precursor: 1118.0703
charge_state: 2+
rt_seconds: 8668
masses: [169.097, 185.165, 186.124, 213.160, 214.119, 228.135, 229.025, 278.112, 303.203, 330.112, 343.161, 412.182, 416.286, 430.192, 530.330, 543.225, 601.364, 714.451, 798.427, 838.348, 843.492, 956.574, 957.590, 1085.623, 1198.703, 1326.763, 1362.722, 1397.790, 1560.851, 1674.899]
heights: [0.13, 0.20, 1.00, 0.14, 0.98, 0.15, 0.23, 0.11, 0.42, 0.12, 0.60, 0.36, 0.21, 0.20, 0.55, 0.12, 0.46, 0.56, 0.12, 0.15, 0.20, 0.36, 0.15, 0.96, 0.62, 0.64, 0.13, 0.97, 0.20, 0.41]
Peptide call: NVESMNYAQIELELANLGVK
P(correct): 0.99
Modifications: none; Formula: C97H159N25O33S; Mass error: +0.3 ppm; Matched intensity: 89%; Cleavages seen: 16 of 19; Order not shown by the fragments: N1-V2, G18-K20
Explained peaks: 186.124 [a2], 214.119 [b2], 228.135 [internal-NL], 278.112 [internal-NY], 303.203 [y3], 343.161 [b3], 412.182 [b4-H2O], 416.286 [y4], 430.192 [b4], 530.330 [y5], 543.225 [b5-H2O], 601.364 [y6], 714.451 [y7], 838.348 [b7], 843.492 [y8], 956.574 [y9], 1085.623 [y10], 1198.703 [y11], 1326.763 [y12], 1397.790 [y13], 1560.851 [y14], 1674.899 [y15]

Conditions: Material from Caenorhabditis elegans was analysed. Sample details: material: whole animals, neuronal proteins labelled by TurboID; genotype: pan-neuronal pkc-1(A160E) gain of function; pan-neuronal TurboID; time: young adult; extract: streptavidin-enriched proteins, total peptides. Protein cleavage by trypsin. Mass spectrometer: Q Exactive HF. Fragmentation method: HCD.